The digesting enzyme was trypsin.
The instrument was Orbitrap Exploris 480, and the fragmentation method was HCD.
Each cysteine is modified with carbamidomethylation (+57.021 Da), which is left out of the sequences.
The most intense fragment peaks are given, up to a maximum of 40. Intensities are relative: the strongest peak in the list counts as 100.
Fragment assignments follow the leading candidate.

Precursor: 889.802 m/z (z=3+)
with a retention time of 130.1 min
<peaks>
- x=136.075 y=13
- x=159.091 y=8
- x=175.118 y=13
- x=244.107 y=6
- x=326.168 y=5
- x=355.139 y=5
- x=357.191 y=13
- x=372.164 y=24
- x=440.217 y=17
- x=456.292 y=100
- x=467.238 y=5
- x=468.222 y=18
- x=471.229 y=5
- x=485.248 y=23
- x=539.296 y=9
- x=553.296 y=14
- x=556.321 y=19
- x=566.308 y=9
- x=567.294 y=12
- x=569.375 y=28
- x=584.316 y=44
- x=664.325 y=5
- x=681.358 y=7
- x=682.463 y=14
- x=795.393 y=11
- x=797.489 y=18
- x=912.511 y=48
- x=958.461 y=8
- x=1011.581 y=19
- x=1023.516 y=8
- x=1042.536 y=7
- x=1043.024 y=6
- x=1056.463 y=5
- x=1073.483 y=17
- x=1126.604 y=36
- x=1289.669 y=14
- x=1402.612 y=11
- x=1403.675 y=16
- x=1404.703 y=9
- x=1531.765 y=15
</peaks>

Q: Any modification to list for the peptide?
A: No, none to report.

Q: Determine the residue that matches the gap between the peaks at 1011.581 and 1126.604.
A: Taking the difference yields 115.023, in agreement with aspartate (D), residue mass 115.027.

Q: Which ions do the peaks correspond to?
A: y4+ (456.292), y8+ (912.511), b5+ (584.316), y10+ (1126.604), y5+ (569.375), b3+ (372.164), b4+ (485.248), y9+ (1011.581), a5+ (556.321), y7+ (797.489), b4-NH3+ (468.222), y14+ (1531.765), int(PLDNL) (553.296), y6+ (682.463), y11+ (1289.669), int(GWL) (357.191), immonium Y (136.075), y1+ (175.118), b5-NH3+ (567.294), b5-H2O+ (566.308), b9+ (1023.516), immonium W (159.091), y19++ (1042.536), int(GW) (244.107), b4-H2O+ (467.238), b3-NH3+ (355.139), int(PLD) (326.168)

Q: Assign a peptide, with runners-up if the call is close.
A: QGWLVPLDNLGANYDVDDLLPAIR
ID confidence: high, 99%

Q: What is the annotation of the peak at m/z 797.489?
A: The peak at m/z 797.489 is the ion y7+, which here means the last 7 residues (DLLPAIR), charge 1+.

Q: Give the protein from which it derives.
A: Mannitol-binding component of ABC transporter (mtlE, Q1MBH6, Rhizobium johnstonii), residues 95 to 118; the same sequence is also encoded elsewhere (other genes: 8).

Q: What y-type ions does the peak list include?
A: y1, y4, y5, y6, y7, y8, y9, y10, y11, y14 and y19.